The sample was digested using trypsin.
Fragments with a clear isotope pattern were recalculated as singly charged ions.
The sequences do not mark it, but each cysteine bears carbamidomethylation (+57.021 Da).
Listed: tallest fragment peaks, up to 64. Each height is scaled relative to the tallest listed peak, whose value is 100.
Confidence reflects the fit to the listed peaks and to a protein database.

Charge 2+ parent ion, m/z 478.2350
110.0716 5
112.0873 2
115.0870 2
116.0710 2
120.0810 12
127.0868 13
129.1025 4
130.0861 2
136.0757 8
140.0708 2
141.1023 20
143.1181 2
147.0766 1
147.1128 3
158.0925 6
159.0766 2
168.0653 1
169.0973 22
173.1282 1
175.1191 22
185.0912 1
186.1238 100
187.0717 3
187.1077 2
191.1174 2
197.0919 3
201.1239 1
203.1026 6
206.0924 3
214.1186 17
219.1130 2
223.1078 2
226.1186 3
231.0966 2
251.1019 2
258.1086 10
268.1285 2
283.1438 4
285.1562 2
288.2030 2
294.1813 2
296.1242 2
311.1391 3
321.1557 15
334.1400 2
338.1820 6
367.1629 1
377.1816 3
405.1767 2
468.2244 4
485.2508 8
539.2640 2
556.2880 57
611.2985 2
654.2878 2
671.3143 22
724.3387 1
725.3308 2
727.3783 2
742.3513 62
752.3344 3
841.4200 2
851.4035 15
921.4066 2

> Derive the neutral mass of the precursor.
Result 954.455 Da; calc: (m/z − 1.00728) × 2.

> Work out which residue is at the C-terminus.
Arginine, symbol R.

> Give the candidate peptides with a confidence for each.
1. NVADAFYR [99%]

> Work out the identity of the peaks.
a2: 186.1238
y6: 742.3513
y4: 556.2880
y1: 175.1191
y5: 671.3143
b2: 214.1186
y2-17: 321.1557
imm(F): 120.0810
internal ADA: 258.1086
imm(Y): 136.0757
y3: 485.2508
y2: 338.1820
y1-17: 158.0925
y3-17: 468.2244
internal FY-28: 283.1438
internal AD: 187.0717
b2-17: 197.0919
internal FY: 311.1391
b3-17: 268.1285
internal DAF: 334.1400
internal AF: 219.1130
b3: 285.1562
y6-17: 725.3308
internal ADAF: 405.1767
y5-17: 654.2878
internal AF-28: 191.1174
y7: 841.4200
imm(R-17): 112.0873
internal AD-28: 159.0766
y4-17: 539.2640
y6-18: 724.3387

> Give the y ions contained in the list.
y1, y2, y3, y4, y5, y6 and y7.

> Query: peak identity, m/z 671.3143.
The annotation at m/z 671.3143 is y5, which stands for the last 5 residues (DAFYR), charge 1+.